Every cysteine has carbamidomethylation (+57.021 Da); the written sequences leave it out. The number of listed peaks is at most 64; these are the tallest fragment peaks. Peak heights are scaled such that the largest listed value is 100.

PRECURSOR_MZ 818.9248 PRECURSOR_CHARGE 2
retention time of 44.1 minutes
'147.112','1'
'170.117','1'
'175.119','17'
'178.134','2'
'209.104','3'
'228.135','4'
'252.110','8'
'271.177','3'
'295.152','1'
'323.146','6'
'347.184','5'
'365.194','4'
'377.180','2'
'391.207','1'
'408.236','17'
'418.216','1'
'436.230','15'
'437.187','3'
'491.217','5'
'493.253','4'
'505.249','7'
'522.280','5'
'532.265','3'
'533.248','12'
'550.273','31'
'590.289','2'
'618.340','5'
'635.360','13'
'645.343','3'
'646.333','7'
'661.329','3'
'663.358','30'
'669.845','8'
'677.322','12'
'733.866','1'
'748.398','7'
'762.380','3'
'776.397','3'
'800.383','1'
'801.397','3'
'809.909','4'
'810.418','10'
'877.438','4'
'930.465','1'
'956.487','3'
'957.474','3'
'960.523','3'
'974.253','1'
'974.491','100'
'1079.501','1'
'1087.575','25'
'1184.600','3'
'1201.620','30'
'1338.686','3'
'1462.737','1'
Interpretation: IGGAHNLPTVSVNSDR - very high
Calculated monoisotopic mass: 1635.8329 Da; Precursor error: +1.3 ppm; Intensity explained: 89%; Bond coverage: 14 of 15; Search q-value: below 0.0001; Protein: Fat-body protein 1 (Fbp1, Q04691)
Fragment matches:
* 974.49 = y9
* 550.27 = b6
* 1201.62 = y11
* 663.36 = b7
* 1087.58 = y10
* 175.12 = y1
* 408.24 = a5
* 436.23 = b5
* 635.36 = a7
* 677.32 = y6
* 533.25 = b6-NH3
* 810.42 = p-NH3++
* 669.85 = y12++
* 252.11 = HN internal
* 646.33 = b7-NH3
* 323.15 = AHN internal
* 522.28 = a6
* 491.22 = y4
* 877.44 = y8
* 365.19 = HNL internal
* 228.14 = b3
* 762.38 = y15++
* 776.40 = y7
* 957.47 = y9-NH3
* 960.52 = b10
* 661.33 = y12-NH3++
* 1184.60 = y11-NH3
* 532.27 = b6-H2O
* 956.49 = y9-H2O
* 645.34 = b7-H2O
* 1338.69 = y12
* 209.10 = AH internal
* 377.18 = y3
* 590.29 = y5
* 1462.74 = b15
* 733.87 = y14++
* 418.22 = b5-H2O

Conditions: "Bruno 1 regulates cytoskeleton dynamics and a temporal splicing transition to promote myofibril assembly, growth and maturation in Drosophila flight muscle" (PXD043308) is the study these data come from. Taxon: Drosophila melanogaster. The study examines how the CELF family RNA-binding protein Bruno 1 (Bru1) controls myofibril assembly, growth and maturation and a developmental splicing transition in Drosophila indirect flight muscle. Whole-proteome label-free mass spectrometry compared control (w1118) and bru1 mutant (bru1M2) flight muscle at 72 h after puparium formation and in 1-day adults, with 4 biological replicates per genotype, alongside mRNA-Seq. The protein sample was treated with trypsin for digestion. Spectra were recorded on Q Exactive HF using HCD fragmentation.